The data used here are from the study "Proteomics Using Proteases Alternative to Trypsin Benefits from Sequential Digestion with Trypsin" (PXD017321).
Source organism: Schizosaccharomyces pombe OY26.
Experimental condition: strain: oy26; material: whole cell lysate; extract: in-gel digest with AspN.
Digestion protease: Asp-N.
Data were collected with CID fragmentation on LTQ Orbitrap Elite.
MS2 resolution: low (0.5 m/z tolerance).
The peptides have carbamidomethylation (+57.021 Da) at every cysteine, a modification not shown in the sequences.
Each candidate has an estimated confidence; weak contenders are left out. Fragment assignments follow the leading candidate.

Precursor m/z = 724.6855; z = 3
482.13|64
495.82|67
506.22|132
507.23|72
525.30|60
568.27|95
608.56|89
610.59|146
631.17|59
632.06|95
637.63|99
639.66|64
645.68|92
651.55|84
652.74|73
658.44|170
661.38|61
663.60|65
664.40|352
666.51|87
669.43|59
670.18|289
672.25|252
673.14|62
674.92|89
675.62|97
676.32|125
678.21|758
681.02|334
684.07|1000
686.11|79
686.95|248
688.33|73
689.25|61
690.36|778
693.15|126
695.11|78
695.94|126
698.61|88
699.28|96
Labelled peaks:
- y10(2+), 670.18
- y11(2+) +G, 698.61
- b11(2+), 699.28
Top candidate: DEYRRGGRDEYRRNSRS
How sure: 90%
Modified residues: none
Chemical formula: C86H138N36O31
Calculated mass: 2171.0329 Da
Share of listed intensity explained: 7%
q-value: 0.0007
Observed mass: 2171.035 Da
Residues the ladder does not order: D1-G6, R8-Y11, R12-S17